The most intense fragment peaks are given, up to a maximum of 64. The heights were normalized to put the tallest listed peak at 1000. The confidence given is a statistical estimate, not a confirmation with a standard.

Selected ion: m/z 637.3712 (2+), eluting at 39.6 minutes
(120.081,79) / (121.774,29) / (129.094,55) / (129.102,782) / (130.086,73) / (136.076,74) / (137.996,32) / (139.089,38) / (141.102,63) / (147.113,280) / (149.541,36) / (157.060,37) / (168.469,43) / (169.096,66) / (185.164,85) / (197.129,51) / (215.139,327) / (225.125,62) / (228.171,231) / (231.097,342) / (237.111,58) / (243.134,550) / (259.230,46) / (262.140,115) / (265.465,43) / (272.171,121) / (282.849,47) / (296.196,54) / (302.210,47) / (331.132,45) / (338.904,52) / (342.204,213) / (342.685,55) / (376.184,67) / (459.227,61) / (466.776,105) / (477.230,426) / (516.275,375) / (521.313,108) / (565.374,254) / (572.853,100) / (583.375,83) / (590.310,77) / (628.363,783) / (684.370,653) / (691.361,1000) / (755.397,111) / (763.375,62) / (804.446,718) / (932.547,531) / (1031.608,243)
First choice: KVNKITITNDK [high, 90%]
Mods: none | Theoretical neutral mass: 1272.7402 Da | From protein: Heat shock 70 kDa protein 1-like (HSPA1L, P34931) | Protein's organism: Homo sapiens
Ions assigned:
691.361	y6+
129.102	y1-H2O+
804.446	y7+
932.547	y8+
477.230	y4+
215.139	int. IT
147.113	y1+
228.171	b2+
262.140	y2+
466.776	y8++
590.310	y5+
130.086	y1-NH3+
376.184	y3+
197.129	int. IT-H2O

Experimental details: Organism: Homo sapiens. Method used for fragmentation: HCD.